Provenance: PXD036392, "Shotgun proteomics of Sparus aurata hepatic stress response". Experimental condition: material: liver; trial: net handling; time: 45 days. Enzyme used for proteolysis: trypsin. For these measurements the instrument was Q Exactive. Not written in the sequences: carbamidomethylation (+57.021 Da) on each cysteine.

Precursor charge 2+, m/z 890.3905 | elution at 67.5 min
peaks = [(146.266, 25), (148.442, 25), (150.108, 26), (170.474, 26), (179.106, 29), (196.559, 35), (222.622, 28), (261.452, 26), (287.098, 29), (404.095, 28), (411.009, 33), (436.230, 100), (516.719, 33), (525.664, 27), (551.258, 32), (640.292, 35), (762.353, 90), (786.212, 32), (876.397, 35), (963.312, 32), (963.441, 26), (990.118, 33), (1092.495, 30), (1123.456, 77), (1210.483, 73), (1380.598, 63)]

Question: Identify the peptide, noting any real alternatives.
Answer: GDNLGLSSCNPNDGFGR
Certainty: 99%
Also possible: none

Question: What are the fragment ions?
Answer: y_4+ 436.230 | y_5+ 551.258 | y_7+ 762.353 | y_8+ 876.397 | y_10+ 1123.456 | y_11+ 1210.483 | y_13+ 1380.598 | b_3+ 287.098 | b_7-NH3+ 640.292

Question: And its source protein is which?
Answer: Fibrinogen gamma chain (FGG, A0A671YIN0), residues 25 to 41.

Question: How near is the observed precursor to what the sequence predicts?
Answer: The mass error is +1.3 ppm, as the calculated m/z is 890.3894.

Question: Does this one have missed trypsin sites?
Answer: No site was missed.